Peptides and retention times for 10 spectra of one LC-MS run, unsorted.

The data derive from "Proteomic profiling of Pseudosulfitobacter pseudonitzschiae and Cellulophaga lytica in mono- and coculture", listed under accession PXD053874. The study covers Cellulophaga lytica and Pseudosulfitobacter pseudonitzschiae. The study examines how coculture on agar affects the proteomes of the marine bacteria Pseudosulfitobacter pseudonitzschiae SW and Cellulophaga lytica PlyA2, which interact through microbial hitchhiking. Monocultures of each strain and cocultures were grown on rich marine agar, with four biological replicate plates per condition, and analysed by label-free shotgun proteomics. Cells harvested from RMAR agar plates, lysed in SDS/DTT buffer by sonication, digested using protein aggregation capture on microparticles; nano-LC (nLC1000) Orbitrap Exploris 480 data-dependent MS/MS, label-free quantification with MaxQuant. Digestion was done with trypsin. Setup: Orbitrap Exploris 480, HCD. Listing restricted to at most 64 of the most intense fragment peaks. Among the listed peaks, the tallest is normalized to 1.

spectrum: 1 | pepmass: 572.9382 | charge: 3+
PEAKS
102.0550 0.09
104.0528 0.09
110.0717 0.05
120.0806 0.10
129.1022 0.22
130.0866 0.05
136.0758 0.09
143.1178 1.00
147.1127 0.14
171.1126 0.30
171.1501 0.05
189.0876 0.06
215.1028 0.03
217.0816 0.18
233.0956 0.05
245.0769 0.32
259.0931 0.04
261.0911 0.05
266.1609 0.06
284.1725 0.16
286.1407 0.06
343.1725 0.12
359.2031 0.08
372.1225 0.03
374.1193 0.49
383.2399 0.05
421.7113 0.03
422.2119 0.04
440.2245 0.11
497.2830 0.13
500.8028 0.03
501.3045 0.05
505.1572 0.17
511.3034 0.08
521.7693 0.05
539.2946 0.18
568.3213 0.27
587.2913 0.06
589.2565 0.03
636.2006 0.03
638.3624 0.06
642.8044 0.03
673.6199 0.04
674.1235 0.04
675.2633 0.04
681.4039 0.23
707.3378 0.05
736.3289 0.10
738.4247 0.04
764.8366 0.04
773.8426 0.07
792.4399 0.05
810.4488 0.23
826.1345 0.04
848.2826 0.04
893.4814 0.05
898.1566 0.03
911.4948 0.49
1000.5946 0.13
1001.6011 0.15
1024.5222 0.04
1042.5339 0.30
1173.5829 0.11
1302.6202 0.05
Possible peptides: {"AVDEEMMTEIANVHK": "near certain"}
Peak annotations: 147.1127 is y1, 284.1725 is y2, 383.2399 is y3, 497.2830 is y4, 568.3213 is y5, 681.4039 is y6, 810.4488 is y7, 911.4948 is y8, 1042.5339 is y9, 521.7693 is y9²⁺, 1173.5829 is y10, 587.2913 is y10²⁺, 1302.6202 is y11, 773.8426 is y13²⁺, 171.1126 is b2, 286.1407 is b3, 675.2633 is b6, 129.1022 is y1-H2O, 130.0866 is y1-NH3, 266.1609 is y2-H2O, 792.4399 is y7-H2O, 893.4814 is y8-H2O, 1024.5222 is y9-H2O, 642.8044 is y11-H2O²⁺, 707.3378 is y12-H2O²⁺, 764.8366 is y13-H2O²⁺, 143.1178 is a2, 215.1028 is internal-VD, 217.0816 is internal-DE-CO, 233.0956 is internal-MT, 245.0769 is internal-DE, 259.0931 is internal-EE, 261.0911 is internal-EM, 374.1193 is internal-DEE, 422.2119 is internal-ANVH, 505.1572 is internal-DEEM, 102.0550 is imm E, 104.0528 is imm M, 110.0717 is imm H
RT (min): 29.3

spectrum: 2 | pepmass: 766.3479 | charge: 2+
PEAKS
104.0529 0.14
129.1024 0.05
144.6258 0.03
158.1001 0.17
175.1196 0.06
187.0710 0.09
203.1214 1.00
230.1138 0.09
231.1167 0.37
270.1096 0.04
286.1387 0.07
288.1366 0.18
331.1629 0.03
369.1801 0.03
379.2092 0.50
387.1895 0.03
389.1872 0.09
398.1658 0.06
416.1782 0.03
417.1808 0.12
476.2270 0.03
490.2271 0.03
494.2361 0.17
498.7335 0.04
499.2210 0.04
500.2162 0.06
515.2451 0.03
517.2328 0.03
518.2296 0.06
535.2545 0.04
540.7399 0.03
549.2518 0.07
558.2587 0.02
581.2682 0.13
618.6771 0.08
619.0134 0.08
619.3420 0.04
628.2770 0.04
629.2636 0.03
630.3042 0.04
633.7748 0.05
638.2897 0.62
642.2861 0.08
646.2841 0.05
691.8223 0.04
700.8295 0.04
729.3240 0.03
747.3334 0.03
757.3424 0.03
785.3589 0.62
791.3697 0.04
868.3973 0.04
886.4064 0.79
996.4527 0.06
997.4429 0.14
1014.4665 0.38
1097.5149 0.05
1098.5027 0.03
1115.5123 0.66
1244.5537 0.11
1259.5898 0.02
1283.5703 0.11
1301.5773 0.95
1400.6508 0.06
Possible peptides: {"MVGETQTFGSN[Deamidated]GFR": "near certain"}
Peak annotations: 175.1196 is y1, 379.2092 is y3, 494.2361 is y4, 581.2682 is y5, 638.2897 is y6, 785.3589 is y7, 886.4064 is y8, 1014.4665 is y9, 1115.5123 is y10, 558.2587 is y10²⁺, 1244.5537 is y11, 1301.5773 is y12, 1400.6508 is y13, 700.8295 is y13²⁺, 231.1167 is b2, 288.1366 is b3, 417.1808 is b4, 518.2296 is b5, 646.2841 is b6, 747.3334 is b7, 476.2270 is y4-H2O, 868.3973 is y8-H2O, 996.4527 is y9-H2O, 997.4429 is y9-NH3, 498.7335 is y9-H2O²⁺, 499.2210 is y9-NH3²⁺, 549.2518 is y10-H2O²⁺, 1283.5703 is y12-H2O, 642.2861 is y12-H2O²⁺, 691.8223 is y13-H2O²⁺, 500.2162 is b5-H2O, 628.2770 is b6-H2O, 629.2636 is b6-NH3, 729.3240 is b7-H2O, 203.1214 is a2, 389.1872 is a4, 757.3424 is parent-H2O²⁺, 187.0710 is internal-GE, 230.1138 is internal-TQ, 286.1387 is internal-VGE, 331.1629 is internal-TQT, 387.1895 is internal-VGET, 416.1782 is internal-GETQ, 104.0529 is imm M
RT (min): 27.0

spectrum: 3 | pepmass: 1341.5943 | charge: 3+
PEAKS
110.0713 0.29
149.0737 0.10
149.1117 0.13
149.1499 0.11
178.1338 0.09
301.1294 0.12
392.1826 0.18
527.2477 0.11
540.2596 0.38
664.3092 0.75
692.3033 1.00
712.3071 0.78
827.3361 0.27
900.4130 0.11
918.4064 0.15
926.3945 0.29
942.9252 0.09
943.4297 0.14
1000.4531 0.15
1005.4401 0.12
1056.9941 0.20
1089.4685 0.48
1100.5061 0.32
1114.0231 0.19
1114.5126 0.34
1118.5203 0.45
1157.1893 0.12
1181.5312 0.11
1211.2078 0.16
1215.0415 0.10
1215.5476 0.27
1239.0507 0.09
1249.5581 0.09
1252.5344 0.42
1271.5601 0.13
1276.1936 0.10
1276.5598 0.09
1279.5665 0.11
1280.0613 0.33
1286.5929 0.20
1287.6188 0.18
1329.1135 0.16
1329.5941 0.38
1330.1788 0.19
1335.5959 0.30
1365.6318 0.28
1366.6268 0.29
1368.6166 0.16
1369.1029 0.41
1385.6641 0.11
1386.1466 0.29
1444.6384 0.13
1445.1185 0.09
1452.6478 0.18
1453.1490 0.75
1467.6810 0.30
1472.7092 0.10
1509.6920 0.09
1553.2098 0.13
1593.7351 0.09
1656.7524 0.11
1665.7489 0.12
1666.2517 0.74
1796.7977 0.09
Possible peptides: {"LYDYHPESIPAPYN[Deamidated]HSNIDSDEVLYYVDGDFMSR": "very likely"}
Peak annotations: 540.2596 is y4, 712.3071 is y6, 827.3361 is y7, 926.3945 is y8, 1089.4685 is y9, 1252.5344 is y10, 1365.6318 is y11, 1593.7351 is y13, 1181.5312 is y20²⁺, 1239.0507 is y21²⁺, 1369.1029 is y23²⁺, 1453.1490 is y25²⁺, 1509.6920 is y26²⁺, 1553.2098 is y27²⁺, 1666.2517 is y29²⁺, 1211.2078 is y31³⁺, 1249.5581 is y32³⁺, 392.1826 is b3, 692.3033 is b5, 918.4064 is b7, 1005.4401 is b8, 1118.5203 is b9, 1215.5476 is b10, 1286.5929 is b11, 943.4297 is b16²⁺, 1000.4531 is b17²⁺, 1056.9941 is b18²⁺, 1114.5126 is b19²⁺, 1280.0613 is b22²⁺, 1329.5941 is b23²⁺, 1386.1466 is b24²⁺, 1467.6810 is b25²⁺, 1444.6384 is y25-NH3²⁺, 1100.5061 is b9-H2O, 1271.5601 is b22-NH3²⁺, 664.3092 is a5, 1335.5959 is parent-H2O³⁺, 301.1294 is internal-YH, 110.0713 is imm H, 1366.6268 is y11 M+1
RT (min): 42.0

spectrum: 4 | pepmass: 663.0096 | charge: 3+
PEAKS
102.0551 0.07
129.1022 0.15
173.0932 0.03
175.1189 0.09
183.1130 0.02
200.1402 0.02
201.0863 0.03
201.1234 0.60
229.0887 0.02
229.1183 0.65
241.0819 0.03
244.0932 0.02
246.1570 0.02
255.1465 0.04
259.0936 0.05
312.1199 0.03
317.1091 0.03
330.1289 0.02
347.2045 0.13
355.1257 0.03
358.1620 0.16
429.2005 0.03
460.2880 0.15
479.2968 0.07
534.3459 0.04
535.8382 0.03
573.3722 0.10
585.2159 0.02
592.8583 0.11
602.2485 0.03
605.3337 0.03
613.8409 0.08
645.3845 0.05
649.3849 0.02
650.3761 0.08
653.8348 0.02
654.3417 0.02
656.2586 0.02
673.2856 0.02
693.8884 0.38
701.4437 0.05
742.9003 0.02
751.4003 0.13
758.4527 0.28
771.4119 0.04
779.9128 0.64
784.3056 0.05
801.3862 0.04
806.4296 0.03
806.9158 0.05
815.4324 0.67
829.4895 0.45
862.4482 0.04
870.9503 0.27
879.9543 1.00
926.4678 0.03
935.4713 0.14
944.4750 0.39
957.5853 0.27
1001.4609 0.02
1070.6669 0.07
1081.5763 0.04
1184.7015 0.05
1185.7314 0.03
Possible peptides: {"VEEAGDSDNLKAGQIITAR": "near certain"}
Peak annotations: 175.1189 is y1, 246.1570 is y2, 347.2045 is y3, 460.2880 is y4, 573.3722 is y5, 758.4527 is y7, 829.4895 is y8, 957.5853 is y9, 479.2968 is y9²⁺, 1070.6669 is y10, 535.8382 is y10²⁺, 1184.7015 is y11, 592.8583 is y11²⁺, 650.3761 is y12²⁺, 693.8884 is y13²⁺, 751.4003 is y14²⁺, 779.9128 is y15²⁺, 815.4324 is y16²⁺, 879.9543 is y17²⁺, 944.4750 is y18²⁺, 229.1183 is b2, 358.1620 is b3, 429.2005 is b4, 806.4296 is y16-H2O²⁺, 806.9158 is y16-NH3²⁺, 870.9503 is y17-H2O²⁺, 935.4713 is y18-H2O²⁺, 201.1234 is a2, 173.0932 is internal-TA, 200.1402 is internal-KA, 201.0863 is internal-EA, 241.0819 is internal-EE-H2O, 244.0932 is internal-AGD, 259.0936 is internal-EE, 312.1199 is internal-EEA-H2O, 317.1091 is internal-SDN, 330.1289 is internal-EEA, 102.0551 is imm E
RT (min): 21.5

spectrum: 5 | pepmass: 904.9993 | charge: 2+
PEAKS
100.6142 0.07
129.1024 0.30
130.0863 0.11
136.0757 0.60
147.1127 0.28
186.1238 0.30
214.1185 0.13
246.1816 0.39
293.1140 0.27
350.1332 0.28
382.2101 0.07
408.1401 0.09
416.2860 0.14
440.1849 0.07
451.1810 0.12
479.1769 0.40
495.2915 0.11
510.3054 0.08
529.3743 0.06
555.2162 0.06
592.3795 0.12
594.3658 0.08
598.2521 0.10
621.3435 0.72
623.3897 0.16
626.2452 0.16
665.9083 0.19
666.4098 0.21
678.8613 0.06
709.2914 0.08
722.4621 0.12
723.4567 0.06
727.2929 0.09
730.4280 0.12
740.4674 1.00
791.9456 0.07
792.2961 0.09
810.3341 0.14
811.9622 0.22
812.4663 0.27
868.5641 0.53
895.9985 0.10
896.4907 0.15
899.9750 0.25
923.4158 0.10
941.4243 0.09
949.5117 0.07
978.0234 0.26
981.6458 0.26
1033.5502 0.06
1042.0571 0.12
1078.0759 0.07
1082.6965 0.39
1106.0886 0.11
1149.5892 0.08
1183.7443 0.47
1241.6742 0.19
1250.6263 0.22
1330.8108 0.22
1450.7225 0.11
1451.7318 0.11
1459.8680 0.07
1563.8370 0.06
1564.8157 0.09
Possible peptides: {"ADYEFTTLKPNLGIVK": "near certain"}
Peak annotations: 147.1127 is y1, 246.1816 is y2, 416.2860 is y4, 529.3743 is y5, 740.4674 is y7, 868.5641 is y8, 981.6458 is y9, 1082.6965 is y10, 1183.7443 is y11, 592.3795 is y11²⁺, 1330.8108 is y12, 665.9083 is y12²⁺, 1459.8680 is y13, 730.4280 is y13²⁺, 811.9622 is y14²⁺, 350.1332 is b3, 479.1769 is b4, 626.2452 is b5, 727.2929 is b6, 941.4243 is b8, 1450.7225 is b13, 129.1024 is y1-H2O, 130.0863 is y1-NH3, 709.2914 is b6-H2O, 810.3341 is b7-H2O, 923.4158 is b8-H2O, 451.1810 is a4, 598.2521 is a5, 895.9985 is parent-H2O²⁺, 896.4907 is parent-NH3²⁺, 293.1140 is internal-YE, 382.2101 is internal-PNLG, 408.1401 is internal-DYE, 440.1849 is internal-YEF, 495.2915 is internal-PNLGI, 594.3658 is internal-PNLGIV, 136.0757 is imm Y, 666.4098 is y12²⁺ M+1, 812.4663 is y14²⁺ M+1, 1451.7318 is b13 M+1
RT (min): 32.5

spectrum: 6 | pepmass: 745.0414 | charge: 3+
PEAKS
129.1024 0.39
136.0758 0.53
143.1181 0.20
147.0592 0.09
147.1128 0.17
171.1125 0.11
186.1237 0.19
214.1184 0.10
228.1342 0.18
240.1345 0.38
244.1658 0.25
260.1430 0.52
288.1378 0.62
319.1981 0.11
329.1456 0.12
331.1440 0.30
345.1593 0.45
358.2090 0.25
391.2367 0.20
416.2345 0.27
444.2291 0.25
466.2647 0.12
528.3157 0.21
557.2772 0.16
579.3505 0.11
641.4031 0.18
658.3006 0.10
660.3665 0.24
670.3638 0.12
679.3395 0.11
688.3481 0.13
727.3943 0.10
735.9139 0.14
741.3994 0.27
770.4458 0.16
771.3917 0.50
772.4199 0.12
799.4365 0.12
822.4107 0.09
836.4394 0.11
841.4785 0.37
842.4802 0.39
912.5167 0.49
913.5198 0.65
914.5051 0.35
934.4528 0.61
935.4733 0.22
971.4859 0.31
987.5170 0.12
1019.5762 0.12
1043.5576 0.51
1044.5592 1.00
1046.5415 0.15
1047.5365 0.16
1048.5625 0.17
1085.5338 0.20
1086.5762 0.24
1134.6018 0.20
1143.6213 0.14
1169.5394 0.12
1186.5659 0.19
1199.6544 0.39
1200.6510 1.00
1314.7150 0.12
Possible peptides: {"KVEGDELYITNGN[Deamidated]GYLFTAK": "very likely"}
Peak annotations: 147.1128 is y1, 319.1981 is y3, 466.2647 is y4, 579.3505 is y5, 799.4365 is y7, 971.4859 is y9, 1085.5338 is y10, 1186.5659 is y11, 658.3006 is b6, 771.3917 is b7, 934.4528 is b8, 1047.5365 is b9, 129.1024 is y1-H2O, 1169.5394 is y11-NH3, 136.0758 is imm Y
RT (min): 33.2

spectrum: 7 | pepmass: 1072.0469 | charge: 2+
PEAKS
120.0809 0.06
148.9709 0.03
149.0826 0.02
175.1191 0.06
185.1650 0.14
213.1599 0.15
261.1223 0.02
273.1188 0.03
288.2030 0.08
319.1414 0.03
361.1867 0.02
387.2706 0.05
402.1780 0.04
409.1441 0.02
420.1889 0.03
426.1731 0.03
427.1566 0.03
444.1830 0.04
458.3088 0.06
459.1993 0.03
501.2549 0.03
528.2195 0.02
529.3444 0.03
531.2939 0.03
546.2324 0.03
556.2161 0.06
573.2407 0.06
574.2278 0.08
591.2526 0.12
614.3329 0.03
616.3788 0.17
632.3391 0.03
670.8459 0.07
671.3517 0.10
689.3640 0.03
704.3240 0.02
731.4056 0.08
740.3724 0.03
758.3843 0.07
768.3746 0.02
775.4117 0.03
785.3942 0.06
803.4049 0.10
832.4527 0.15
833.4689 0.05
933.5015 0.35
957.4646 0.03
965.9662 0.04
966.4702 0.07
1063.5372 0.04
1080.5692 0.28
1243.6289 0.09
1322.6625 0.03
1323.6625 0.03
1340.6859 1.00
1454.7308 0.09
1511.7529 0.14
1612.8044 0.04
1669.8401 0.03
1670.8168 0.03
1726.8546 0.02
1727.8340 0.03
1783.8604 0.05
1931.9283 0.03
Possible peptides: {"VIFGGGTGNPYFTTDSAAVLR": "near certain"}
Peak annotations: 175.1191 is y1, 288.2030 is y2, 387.2706 is y3, 458.3088 is y4, 529.3444 is y5, 616.3788 is y6, 731.4056 is y7, 832.4527 is y8, 933.5015 is y9, 1080.5692 is y10, 1243.6289 is y11, 1340.6859 is y12, 670.8459 is y12²⁺, 1454.7308 is y13, 1511.7529 is y14, 1612.8044 is y15, 1726.8546 is y17, 1783.8604 is y18, 965.9662 is y19²⁺, 213.1599 is b2, 531.2939 is b6, 632.3391 is b7, 689.3640 is b8, 803.4049 is b9, 1323.6625 is y12-NH3, 957.4646 is y19-NH3²⁺, 614.3329 is b7-H2O, 671.3517 is b8-H2O, 785.3942 is b9-H2O, 185.1650 is a2, 775.4117 is a9, 261.1223 is internal-PY, 273.1188 is internal-TGN, 319.1414 is internal-FGGG, 120.0809 is imm F, 966.4702 is y19²⁺ M+1
RT (min): 37.7

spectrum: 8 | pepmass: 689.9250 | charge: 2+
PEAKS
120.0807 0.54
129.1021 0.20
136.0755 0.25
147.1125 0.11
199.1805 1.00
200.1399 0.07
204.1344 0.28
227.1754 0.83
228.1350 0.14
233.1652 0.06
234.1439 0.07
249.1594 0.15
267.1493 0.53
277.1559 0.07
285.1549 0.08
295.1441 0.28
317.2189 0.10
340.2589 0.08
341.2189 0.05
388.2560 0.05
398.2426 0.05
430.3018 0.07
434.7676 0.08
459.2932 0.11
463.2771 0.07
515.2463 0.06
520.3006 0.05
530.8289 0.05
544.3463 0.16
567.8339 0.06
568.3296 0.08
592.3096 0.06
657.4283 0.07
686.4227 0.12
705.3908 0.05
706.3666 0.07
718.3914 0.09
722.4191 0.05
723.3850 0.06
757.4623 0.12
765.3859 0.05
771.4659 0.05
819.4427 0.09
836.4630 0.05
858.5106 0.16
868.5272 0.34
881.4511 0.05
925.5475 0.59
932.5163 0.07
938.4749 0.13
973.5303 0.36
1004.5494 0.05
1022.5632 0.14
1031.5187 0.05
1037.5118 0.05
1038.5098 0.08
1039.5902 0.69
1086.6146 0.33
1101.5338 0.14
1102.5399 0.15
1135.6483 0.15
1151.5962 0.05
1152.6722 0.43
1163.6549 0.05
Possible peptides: {"LIINGPNLNLLGK": "near certain"}
Peak annotations: 147.1125 is y1, 204.1344 is y2, 317.2189 is y3, 430.3018 is y4, 544.3463 is y5, 657.4283 is y6, 771.4659 is y7, 868.5272 is y8, 434.7676 is y8²⁺, 925.5475 is y9, 463.2771 is y9²⁺, 1039.5902 is y10, 520.3006 is y10²⁺, 1152.6722 is y11, 227.1754 is b2, 340.2589 is b3, 722.4191 is b7, 129.1021 is y1-H2O, 1022.5632 is y10-NH3, 1135.6483 is y11-NH3, 568.3296 is y11-NH3²⁺, 705.3908 is b7-NH3, 932.5163 is b9-NH3, 199.1805 is a2, 200.1399 is internal-IN-CO, 228.1350 is internal-IN, 285.1549 is internal-ING, 341.2189 is internal-IIN, 398.2426 is internal-IING
RT (min): 37.6

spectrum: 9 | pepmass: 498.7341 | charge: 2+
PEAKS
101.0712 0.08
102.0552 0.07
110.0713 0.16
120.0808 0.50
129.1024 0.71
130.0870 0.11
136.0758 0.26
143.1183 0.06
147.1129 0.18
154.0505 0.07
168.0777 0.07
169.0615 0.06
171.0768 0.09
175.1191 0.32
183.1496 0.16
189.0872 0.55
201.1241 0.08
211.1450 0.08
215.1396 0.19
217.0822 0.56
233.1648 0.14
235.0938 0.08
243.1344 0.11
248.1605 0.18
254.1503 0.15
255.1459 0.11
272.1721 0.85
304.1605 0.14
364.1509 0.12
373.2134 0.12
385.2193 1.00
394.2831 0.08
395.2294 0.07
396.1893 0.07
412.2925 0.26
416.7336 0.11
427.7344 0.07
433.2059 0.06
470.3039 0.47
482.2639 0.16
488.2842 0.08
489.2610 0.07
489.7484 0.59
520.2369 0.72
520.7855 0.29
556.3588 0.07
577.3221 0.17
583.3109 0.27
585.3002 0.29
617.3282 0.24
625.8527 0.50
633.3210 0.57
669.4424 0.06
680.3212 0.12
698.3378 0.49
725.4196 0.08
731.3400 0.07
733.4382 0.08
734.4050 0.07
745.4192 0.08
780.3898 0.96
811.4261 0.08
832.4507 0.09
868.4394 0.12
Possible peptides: {"SEFLSEER": "very likely"}
Peak annotations: 175.1191 is y1, 304.1605 is y2, 433.2059 is y3, 520.2369 is y4, 633.3210 is y5, 780.3898 is y6, 217.0822 is b2, 364.1509 is b3, 189.0872 is a2, 102.0552 is imm E, 120.0808 is imm F
RT (min): 19.4

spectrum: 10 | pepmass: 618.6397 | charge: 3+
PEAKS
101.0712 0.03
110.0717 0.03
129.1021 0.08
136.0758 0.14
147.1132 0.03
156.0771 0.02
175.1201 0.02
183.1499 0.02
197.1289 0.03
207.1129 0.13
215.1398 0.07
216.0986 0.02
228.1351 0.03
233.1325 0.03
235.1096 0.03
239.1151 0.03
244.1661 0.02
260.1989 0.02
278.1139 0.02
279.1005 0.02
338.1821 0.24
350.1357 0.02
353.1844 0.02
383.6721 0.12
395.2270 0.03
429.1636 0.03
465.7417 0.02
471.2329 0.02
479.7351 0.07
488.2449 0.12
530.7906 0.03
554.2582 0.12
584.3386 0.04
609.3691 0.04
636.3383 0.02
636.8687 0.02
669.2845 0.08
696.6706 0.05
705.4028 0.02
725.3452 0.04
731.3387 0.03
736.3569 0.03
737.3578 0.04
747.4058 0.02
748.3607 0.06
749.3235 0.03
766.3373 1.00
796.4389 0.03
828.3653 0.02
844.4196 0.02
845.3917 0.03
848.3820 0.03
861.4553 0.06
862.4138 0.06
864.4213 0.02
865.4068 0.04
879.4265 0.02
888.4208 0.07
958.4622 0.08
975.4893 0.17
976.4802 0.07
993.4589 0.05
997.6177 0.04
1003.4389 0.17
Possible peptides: {"INKEVYNNIPDTDYR": "near certain"}
Peak annotations: 175.1201 is y1, 338.1821 is y2, 554.2582 is y4, 669.2845 is y5, 766.3373 is y6, 383.6721 is y6²⁺, 879.4265 is y7, 993.4589 is y8, 228.1351 is b2, 584.3386 is b5, 747.4058 is b6, 861.4553 is b7, 975.4893 is b8, 488.2449 is b8²⁺, 862.4138 is y14-NH3²⁺, 844.4196 is b7-NH3, 958.4622 is b8-NH3, 479.7351 is b8-NH3²⁺, 278.1139 is internal-YN, 429.1636 is internal-PDTD, 136.0758 is imm Y
RT (min): 22.1